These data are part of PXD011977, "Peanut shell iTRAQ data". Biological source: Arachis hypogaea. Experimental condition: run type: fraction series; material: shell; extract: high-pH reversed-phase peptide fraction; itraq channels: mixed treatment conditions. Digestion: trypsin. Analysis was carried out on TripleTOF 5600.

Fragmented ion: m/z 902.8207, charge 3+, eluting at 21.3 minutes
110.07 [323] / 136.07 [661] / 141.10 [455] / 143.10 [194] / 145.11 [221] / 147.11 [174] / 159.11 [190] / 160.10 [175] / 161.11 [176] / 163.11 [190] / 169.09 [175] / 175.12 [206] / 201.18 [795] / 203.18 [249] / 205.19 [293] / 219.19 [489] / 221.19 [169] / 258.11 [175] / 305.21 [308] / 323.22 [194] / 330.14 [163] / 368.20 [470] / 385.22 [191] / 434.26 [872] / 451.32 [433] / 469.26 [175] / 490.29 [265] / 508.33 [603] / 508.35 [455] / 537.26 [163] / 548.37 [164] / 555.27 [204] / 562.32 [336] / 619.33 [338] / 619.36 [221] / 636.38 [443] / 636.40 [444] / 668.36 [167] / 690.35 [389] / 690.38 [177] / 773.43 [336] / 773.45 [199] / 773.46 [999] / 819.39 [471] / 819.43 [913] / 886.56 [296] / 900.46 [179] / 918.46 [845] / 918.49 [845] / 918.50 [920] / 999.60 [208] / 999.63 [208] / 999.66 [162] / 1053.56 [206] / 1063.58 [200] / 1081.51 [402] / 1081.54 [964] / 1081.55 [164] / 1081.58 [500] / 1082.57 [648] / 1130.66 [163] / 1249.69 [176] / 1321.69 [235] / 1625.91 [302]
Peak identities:
y1 +K(itraq8): 451.32
y2 +G: 508.35
y3 +Q: 636.40
y4 +H: 773.45
y6 +LI: 999.63
y7 +M: 1130.66
y12: 1625.91
b1 +(itraq8)-E: 434.26
b2 +Q: 562.32
b3 +G: 619.33
b4 +A: 690.38
b5 +E: 819.43
b6 +V: 918.49
b7 +Y: 1081.55
y3-NH3: 619.36
b6-H2O: 900.46
internal PAAQ: 368.20
immonium H: 110.07
immonium Y: 136.07
Likeliest peptide: (itraq8)-EQGAEVYPAAQQMLIHQGK(itraq8), 99%
Mods: an iTRAQ 8-plex tag on the N-terminus and an iTRAQ 8-plex tag on K19 | Molecular formula: C105[13C]14H192N32[15N]2O35S | Share of listed intensity explained: 33% | Bonds covered: 13 of 18 | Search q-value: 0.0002 | From protein: DNA repair protein RAD23 (Ahy_A04g017094, A0A445D9W3) | Protein positions: 110-128 | Residues the ladder does not order: P8-Q12